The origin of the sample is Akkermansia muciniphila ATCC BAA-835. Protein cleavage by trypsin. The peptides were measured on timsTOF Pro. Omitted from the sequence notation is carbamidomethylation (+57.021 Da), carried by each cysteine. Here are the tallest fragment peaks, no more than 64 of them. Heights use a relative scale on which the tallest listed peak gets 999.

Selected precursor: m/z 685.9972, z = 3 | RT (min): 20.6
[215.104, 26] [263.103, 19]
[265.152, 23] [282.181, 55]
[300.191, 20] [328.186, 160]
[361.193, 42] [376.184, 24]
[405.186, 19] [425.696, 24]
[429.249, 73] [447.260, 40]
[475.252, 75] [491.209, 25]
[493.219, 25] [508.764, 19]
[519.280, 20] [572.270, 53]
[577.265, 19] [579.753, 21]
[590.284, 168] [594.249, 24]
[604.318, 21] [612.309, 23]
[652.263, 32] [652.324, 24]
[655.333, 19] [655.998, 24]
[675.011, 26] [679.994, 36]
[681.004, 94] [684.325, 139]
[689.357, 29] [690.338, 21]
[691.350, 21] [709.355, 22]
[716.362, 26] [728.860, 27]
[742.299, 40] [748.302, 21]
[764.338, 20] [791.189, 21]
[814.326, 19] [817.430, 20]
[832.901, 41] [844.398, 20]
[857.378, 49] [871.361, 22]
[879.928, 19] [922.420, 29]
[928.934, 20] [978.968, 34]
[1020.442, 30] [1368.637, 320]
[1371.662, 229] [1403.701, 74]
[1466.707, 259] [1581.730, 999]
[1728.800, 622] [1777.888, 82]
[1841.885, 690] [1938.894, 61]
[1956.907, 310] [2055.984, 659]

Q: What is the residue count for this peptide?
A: 17 residues long.

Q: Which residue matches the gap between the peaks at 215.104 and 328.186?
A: The interval measures 113.082 and matches leucine or isoleucine (L/I), residue mass 113.084.

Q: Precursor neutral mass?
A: The m/z less the proton mass (1.00728), all multiplied by 3, is 2054.970 Da.

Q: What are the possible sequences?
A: VDLFDVPLHYNM(+15.99)YQASK
Confidence: confident, 99%
Other candidates: none found

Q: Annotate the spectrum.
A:
b2	215.104
internal-FD	263.103
a3	300.191
b3	328.186
internal-DLF	376.184
a4	447.260
b4	475.252
internal-DLFD	491.209
b5-H2O	572.270
b5	590.284
y11-CH4SO++	652.324
prec-H2O+++	679.994
y11++	684.325
b6	689.357
y7	857.378
y16++	978.968
y8	1020.442
y12	1466.707
y13	1581.730
y14	1728.800
y15-CH4SO	1777.888
y15	1841.885
y16-H2O	1938.894
y16	1956.907
prec	2055.984

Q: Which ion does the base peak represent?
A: The peak at m/z 1581.730 is y13: the last 13 residues (DVPLHYNMYQASK), charge 1+.

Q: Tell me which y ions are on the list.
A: y7, y8, y11, y12, y13, y14, y15 and y16.

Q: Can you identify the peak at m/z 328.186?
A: The peak at m/z 328.186 is assigned to b3, which represents the first 3 residues (VDL), charge 1+.